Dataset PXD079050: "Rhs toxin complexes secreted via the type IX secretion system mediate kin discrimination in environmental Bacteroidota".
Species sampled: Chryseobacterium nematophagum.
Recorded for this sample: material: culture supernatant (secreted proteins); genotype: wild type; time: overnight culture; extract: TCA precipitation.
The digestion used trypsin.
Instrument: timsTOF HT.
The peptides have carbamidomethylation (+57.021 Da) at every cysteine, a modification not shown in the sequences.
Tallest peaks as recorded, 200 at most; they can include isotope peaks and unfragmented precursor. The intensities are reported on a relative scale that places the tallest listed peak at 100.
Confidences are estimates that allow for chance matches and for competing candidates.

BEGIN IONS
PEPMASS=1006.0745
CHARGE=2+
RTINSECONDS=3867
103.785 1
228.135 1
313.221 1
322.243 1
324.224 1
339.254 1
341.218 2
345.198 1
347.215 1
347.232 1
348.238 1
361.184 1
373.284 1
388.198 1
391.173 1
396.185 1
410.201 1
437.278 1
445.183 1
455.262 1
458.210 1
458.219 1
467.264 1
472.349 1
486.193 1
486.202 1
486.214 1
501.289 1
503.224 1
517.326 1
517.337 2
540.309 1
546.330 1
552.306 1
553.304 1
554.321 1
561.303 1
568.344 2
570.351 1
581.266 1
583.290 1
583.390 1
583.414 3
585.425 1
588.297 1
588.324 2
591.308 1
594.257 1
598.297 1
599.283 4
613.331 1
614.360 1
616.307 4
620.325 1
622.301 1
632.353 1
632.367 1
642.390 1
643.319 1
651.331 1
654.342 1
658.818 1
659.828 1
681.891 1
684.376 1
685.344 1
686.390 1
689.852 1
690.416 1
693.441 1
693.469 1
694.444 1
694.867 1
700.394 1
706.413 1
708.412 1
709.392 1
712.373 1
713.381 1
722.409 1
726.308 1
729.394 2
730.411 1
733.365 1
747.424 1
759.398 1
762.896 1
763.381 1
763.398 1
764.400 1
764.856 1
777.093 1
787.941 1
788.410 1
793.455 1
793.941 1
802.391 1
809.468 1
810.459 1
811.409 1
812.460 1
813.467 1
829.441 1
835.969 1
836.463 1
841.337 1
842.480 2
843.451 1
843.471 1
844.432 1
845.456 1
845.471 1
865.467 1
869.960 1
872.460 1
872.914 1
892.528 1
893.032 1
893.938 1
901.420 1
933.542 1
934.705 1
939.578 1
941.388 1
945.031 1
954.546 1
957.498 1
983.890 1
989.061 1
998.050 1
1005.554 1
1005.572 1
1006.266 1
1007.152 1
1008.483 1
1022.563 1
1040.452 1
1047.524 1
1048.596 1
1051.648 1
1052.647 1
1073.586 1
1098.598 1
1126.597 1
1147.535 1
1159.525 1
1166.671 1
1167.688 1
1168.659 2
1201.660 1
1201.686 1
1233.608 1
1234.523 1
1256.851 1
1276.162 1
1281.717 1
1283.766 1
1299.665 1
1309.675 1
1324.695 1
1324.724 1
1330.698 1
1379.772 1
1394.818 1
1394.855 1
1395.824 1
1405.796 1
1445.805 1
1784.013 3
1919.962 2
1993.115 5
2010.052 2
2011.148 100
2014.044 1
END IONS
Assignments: b2+ (228.14) | a3+ (313.22) | b3+ (341.22) | y3+ (347.23) | b4+ (455.26) | b9-H2O++ (517.33) | y5+ (517.34) | b5+ (568.34) | y6-H2O+ (614.36) | b11-NH3++ (632.35) | y6+ (632.37) | b12-NH3++ (681.89) | y13++ (722.41) | b7-NH3+ (793.46) | b7+ (810.46) | y15++ (835.97) | y8+ (845.47) | y16++ (892.53) | y16++ isotope (893.03) | b9+ (1051.65) | b9+ isotope (1052.65) | y10+ (1073.59) | b10+ (1166.67) | y11+ (1201.69) | b12+ (1379.77) | y16+ (1784.01) | p+ (2011.15)
Hits:
  NIINILEKIDNVDGLLSK [90%]
Elemental formula: C89H155N23O29
Intensity explained: 55%
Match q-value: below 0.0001
Precursor neutral mass: 2010.134 Da
Probable second peptide in the scan: LSGMNIIINDLDQPLIIK (2+), giving y3+ (373.28) | y5+ (583.41) | b7+ (729.39) | b8+ (842.48) | y10+ (1168.66) | b12+ (1299.67) | y12+ (1394.82)